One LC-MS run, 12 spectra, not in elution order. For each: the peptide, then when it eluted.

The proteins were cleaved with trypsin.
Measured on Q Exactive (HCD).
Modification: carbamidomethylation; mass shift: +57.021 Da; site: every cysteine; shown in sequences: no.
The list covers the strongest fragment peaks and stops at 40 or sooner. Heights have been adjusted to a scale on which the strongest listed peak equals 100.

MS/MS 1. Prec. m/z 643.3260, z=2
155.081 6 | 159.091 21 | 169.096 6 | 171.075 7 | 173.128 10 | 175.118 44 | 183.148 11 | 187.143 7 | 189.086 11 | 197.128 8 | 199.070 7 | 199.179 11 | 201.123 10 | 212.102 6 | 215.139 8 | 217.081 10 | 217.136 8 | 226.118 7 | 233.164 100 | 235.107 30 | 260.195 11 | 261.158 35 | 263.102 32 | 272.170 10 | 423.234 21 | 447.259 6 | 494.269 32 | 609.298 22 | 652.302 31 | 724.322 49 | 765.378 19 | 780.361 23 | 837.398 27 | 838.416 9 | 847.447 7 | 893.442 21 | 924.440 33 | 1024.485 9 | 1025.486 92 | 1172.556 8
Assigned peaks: 171.075 is internal TS-H2O | 173.128 is internal SL-CO | 175.118 is y1 | 189.086 is internal TS | 201.123 is internal SL | 233.164 is a2 | 261.158 is b2 | 423.234 is y3 | 494.269 is y4 | 609.298 is y5 | 724.322 is y6 | 837.398 is y7 | 924.440 is y8 | 1025.486 is y9 | 1172.556 is y10
Rank 1: LFTSLDDATFR
How sure: secure, 99%
tR = 100.8 min

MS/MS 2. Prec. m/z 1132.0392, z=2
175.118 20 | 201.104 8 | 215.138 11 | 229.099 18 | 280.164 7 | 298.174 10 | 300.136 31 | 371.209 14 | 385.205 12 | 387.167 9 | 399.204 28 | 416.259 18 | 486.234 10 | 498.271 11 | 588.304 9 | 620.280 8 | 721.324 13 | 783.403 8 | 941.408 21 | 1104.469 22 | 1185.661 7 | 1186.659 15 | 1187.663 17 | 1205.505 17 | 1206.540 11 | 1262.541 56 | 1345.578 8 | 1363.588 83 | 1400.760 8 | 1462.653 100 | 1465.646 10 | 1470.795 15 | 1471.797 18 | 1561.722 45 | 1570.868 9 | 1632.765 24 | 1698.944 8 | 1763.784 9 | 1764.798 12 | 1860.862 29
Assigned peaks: 175.118 is y1 | 201.104 is internal PM-CO | 215.138 is b2 | 229.099 is internal PM | 298.174 is b3-H2O | 300.136 is internal PMA | 385.205 is b4-H2O | 387.167 is internal SPMA | 399.204 is internal PMAV | 498.271 is internal PMAVV | 620.280 is y5 | 721.324 is y6 | 783.403 is b8-H2O | 941.408 is y8 | 1104.469 is y9 | 1205.505 is y10 | 1262.541 is y11 | 1345.578 is y12-H2O | 1363.588 is y12 | 1462.653 is y13 | 1561.722 is y14 | 1632.765 is y15 | 1763.784 is y16 | 1764.798 is y16 isotope | 1860.862 is y17
Rank 1: LTTSPMAVVTGTYGYTANMER
How sure: secure, 99%
tR = 116.2 min

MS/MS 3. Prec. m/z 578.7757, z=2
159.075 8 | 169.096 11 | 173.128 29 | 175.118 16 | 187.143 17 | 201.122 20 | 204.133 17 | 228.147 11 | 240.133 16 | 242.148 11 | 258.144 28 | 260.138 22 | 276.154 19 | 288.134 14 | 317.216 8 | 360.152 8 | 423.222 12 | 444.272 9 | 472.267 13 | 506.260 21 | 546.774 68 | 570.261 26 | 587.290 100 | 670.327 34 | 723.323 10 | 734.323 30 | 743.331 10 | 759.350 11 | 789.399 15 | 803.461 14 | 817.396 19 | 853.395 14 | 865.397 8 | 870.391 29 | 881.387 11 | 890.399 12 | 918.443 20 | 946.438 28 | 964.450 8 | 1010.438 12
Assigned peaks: 228.147 is b2 | 258.144 is y2-H2O | 276.154 is y2 | 360.152 is internal PFD | 423.222 is y3 | 444.272 is a4 | 472.267 is b4 | 506.260 is y4-CH4SO | 546.774 is parent-CH4SO++ | 570.261 is y4 | 587.290 is b5 | 670.327 is b6-CH4SO | 734.323 is b6 | 817.396 is b7-CH4SO | 853.395 is a7 | 881.387 is b7 | 946.438 is b8-CH4SO | 1010.438 is b8
Rank 1: RAPFDM[+15.9949]FEK
How sure: secure, 99%
tR = 61.5 min

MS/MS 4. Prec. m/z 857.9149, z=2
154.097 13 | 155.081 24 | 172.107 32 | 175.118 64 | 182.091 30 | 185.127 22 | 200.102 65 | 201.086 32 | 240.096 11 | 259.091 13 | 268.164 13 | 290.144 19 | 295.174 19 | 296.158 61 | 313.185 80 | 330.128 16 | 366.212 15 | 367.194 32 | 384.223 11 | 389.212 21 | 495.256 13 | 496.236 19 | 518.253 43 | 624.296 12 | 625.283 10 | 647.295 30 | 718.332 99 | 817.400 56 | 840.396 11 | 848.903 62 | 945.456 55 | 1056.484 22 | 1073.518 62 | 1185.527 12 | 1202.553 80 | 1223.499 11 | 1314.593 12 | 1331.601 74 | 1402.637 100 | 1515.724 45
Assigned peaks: 172.107 is a2 | 175.118 is y1 | 182.091 is b2-H2O | 185.127 is internal AL | 200.102 is b2 | 201.086 is internal AE | 259.091 is internal EE | 290.144 is y2 | 295.174 is b3-H2O | 296.158 is b3-NH3 | 313.185 is b3 | 330.128 is internal AEE | 366.212 is b4-H2O | 367.194 is b4-NH3 | 384.223 is b4 | 389.212 is y3 | 495.256 is b5-H2O | 496.236 is b5-NH3 | 518.253 is y4 | 624.296 is b6-H2O | 625.283 is b6-NH3 | 647.295 is y5 | 718.332 is y6 | 817.400 is y7 | 848.903 is parent-H2O++ | 945.456 is y8 | 1056.484 is y9-NH3 | 1073.518 is y9 | 1185.527 is y10-NH3 | 1202.553 is y10 | 1331.601 is y11 | 1402.637 is y12 | 1515.724 is y13
Rank 1: QALAEEQQVAEEVDR
How sure: secure, 99%
tR = 76.4 min

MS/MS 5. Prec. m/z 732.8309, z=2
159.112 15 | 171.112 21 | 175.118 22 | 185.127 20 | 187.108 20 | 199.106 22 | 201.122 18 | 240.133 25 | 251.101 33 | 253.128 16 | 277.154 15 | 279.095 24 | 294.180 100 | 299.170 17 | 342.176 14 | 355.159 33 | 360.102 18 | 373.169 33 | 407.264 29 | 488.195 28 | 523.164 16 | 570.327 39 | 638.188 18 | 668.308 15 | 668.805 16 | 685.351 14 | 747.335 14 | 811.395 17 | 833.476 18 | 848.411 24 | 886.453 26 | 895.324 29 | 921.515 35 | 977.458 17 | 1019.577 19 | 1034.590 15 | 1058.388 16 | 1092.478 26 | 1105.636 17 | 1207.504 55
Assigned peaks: 240.133 is b2-H2O | 251.101 is internal YD-CO | 277.154 is y2-NH3 | 279.095 is internal YD | 294.180 is y2 | 355.159 is b3-H2O | 360.102 is internal DDE | 373.169 is b3 | 407.264 is y3 | 488.195 is b4 | 523.164 is internal DDEY | 570.327 is y4 | 668.308 is y10++ | 668.805 is y10++ isotope | 685.351 is y5 | 848.411 is y6 | 895.324 is b7 | 977.458 is y7 | 1058.388 is b8 | 1092.478 is y8 | 1207.504 is y9
Rank 1: [+42.0106]-SKDDEYDYLFK
How sure: secure, 99%
tR = 97.7 min

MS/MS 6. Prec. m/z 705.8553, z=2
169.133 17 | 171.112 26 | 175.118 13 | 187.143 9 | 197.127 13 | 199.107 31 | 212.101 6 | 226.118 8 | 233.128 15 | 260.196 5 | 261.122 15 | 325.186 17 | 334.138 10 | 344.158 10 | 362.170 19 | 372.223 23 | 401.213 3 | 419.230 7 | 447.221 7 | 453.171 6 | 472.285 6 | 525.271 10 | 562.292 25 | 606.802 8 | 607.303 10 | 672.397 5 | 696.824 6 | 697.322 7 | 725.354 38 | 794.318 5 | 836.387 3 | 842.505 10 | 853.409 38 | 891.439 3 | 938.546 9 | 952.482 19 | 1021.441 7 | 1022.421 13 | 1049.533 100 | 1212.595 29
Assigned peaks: 169.133 is internal PV-CO | 171.112 is a2 | 175.118 is y1 | 197.127 is internal PV | 199.107 is b2 | 233.128 is internal PY-CO | 261.122 is internal PY | 325.186 is internal PVQ | 344.158 is b3-H2O | 362.170 is b3 | 525.271 is y10++ | 562.292 is y6 | 606.802 is y11++ | 607.303 is y11++ isotope | 725.354 is y7 | 836.387 is y8-NH3 | 853.409 is y8 | 952.482 is y9 | 1049.533 is y10 | 1212.595 is y11
Rank 1: TPYPVQYGAASTR
How sure: secure, 99%
tR = 55.2 min

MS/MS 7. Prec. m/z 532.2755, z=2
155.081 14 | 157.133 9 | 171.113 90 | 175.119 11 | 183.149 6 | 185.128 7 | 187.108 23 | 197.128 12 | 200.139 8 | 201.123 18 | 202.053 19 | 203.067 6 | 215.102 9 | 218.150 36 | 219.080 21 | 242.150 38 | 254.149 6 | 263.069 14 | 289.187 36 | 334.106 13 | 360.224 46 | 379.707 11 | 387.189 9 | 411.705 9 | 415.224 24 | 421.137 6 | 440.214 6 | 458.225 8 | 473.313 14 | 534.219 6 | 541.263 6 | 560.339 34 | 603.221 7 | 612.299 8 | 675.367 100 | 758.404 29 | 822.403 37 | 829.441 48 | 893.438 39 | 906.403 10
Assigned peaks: 157.133 is internal LA-CO | 171.113 is b2 | 185.128 is internal LA | 200.139 is y2-H2O | 201.123 is y2-NH3 | 203.067 is internal DS | 218.150 is y2 | 219.080 is internal AM[+15.9949] | 242.150 is b3 | 263.069 is internal M[+15.9949]D | 289.187 is y3 | 334.106 is internal AM[+15.9949]D | 360.224 is y4 | 379.707 is y8-CH4SO++ | 387.189 is internal DSIA | 411.705 is y8++ | 421.137 is internal AM[+15.9949]DS | 440.214 is b5-CH4SO | 473.313 is y5 | 560.339 is y6 | 675.367 is y7 | 758.404 is y8-CH4SO | 822.403 is y8 | 829.441 is y9-CH4SO | 893.438 is y9
Rank 1: GLAM[+15.9949]DSIAAAK
How sure: secure, 99%
tR = 45.0 min

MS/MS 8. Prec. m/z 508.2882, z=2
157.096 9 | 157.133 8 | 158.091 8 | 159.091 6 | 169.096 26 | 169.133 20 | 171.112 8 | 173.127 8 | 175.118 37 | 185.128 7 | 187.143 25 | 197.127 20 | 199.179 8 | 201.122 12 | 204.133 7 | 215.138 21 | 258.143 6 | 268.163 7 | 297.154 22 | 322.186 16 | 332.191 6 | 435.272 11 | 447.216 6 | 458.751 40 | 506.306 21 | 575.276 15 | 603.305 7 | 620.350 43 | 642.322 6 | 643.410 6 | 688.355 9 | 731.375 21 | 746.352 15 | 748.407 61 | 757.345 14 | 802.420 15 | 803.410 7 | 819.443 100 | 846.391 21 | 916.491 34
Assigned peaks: 157.133 is internal AI-CO | 158.091 is y1-NH3 | 169.096 is internal PA | 169.133 is a2 | 175.118 is y1 | 185.128 is internal AI | 197.127 is b2 | 268.163 is b3 | 297.154 is internal PAQ | 322.186 is y2 | 435.272 is y3 | 458.751 is y8++ | 506.306 is y4 | 620.350 is y5 | 731.375 is y6-NH3 | 748.407 is y6 | 802.420 is y7-NH3 | 819.443 is y7 | 916.491 is y8
Rank 1: VPAQNAIFR
How sure: secure, 99%
tR = 60.9 min

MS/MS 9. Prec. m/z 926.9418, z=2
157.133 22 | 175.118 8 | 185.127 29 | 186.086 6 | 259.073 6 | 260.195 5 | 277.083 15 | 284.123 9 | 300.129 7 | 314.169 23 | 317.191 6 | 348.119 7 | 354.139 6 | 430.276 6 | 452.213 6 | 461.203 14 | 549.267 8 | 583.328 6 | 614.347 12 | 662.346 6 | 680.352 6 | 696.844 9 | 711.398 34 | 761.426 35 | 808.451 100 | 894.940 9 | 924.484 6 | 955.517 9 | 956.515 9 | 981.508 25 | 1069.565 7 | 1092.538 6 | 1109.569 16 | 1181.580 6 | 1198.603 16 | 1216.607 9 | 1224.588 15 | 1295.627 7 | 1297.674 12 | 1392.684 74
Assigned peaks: 157.133 is a2 | 175.118 is y1 | 185.127 is b2 | 186.086 is internal QG | 259.073 is internal EM[+15.9949]-H2O | 277.083 is internal EM[+15.9949] | 284.123 is internal PAD | 314.169 is b3 | 317.191 is y3 | 348.119 is internal AEM[+15.9949] | 430.276 is y4 | 461.203 is b4 | 696.844 is y13++ | 761.426 is y7 | 894.940 is parent-CH4SO++ | 924.484 is y8 | 981.508 is y9 | 1092.538 is y10-NH3 | 1109.569 is y10 | 1224.588 is y11 | 1295.627 is y12 | 1392.684 is y13
Rank 1: LAEM[+15.9949]PADQGYPAYLAAR
How sure: probable, 90%
tR = 80.8 min

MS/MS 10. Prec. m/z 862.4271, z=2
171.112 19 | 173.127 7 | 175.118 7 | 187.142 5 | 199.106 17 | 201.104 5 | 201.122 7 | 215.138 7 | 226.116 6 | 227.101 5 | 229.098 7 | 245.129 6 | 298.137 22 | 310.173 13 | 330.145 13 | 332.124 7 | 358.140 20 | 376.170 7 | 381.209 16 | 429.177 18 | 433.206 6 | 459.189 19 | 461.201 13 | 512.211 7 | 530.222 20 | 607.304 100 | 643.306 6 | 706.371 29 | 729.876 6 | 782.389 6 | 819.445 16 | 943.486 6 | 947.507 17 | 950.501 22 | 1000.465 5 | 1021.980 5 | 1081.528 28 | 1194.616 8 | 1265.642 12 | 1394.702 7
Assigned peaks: 171.112 is a2 | 199.106 is b2 | 201.104 is internal PM-CO | 227.101 is internal PE | 229.098 is internal PM | 245.129 is internal LM | 298.137 is internal PEA | 310.173 is y2 | 330.145 is b3 | 332.124 is internal MEA | 358.140 is internal PME | 376.170 is internal MIM | 381.209 is y3 | 429.177 is internal PMEA | 459.189 is b4 | 461.201 is internal PEAY | 512.211 is b5-H2O | 530.222 is b5 | 607.304 is y5 | 643.306 is b6 | 706.371 is y6 | 950.501 is y8 | 1000.465 is b9-H2O | 1081.528 is y9 | 1194.616 is y10 | 1265.642 is y11 | 1394.702 is y12
Rank 1: TPMEALMIMVPEAYK
How sure: secure, 99%
tR = 148.8 min

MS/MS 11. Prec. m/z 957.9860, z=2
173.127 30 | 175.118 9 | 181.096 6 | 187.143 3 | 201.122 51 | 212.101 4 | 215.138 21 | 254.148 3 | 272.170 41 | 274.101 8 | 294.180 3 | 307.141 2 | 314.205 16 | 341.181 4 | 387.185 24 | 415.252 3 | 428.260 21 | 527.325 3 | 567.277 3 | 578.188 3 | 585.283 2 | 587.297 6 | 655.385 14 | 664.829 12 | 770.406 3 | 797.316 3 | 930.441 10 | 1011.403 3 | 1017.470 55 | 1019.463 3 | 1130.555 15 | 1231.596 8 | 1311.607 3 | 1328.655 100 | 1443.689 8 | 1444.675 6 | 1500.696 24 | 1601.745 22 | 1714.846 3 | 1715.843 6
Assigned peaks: 173.127 is a2 | 175.118 is y1 | 187.143 is internal IT-CO | 201.122 is b2 | 215.138 is internal IT | 254.148 is internal GVP | 272.170 is y2 | 274.101 is internal TGD | 314.205 is b3 | 387.185 is internal ITGD | 415.252 is b4 | 428.260 is y4 | 527.325 is y5 | 587.297 is b6 | 655.385 is y6 | 664.829 is y12++ | 770.406 is y7 | 930.441 is y8 | 1017.470 is y9 | 1130.555 is y10 | 1231.596 is y11 | 1328.655 is y12 | 1443.689 is y13 | 1500.696 is y14 | 1601.745 is y15 | 1714.846 is y16 | 1715.843 is y16 isotope
Rank 1: TVITGDPTISCDQVGVPR
How sure: secure, 99%
tR = 79.2 min

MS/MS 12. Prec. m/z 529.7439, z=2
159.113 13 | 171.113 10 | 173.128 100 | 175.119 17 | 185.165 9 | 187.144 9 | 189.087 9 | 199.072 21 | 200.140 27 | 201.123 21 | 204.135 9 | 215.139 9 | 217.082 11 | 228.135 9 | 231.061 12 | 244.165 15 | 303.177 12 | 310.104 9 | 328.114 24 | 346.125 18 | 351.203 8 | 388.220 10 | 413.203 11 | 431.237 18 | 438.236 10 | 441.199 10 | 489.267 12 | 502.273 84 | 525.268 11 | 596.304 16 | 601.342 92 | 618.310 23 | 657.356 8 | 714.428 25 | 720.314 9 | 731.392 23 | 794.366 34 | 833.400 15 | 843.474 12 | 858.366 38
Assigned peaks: 173.128 is a2 | 201.123 is b2 | 204.135 is y2 | 351.203 is y3 | 438.236 is y4 | 525.268 is y5 | 596.304 is y6 | 794.366 is y8-CH4SO | 858.366 is y8
Rank 1: TVDM[+15.9949]ASSFGK
How sure: secure, 99%
tR = 32.7 min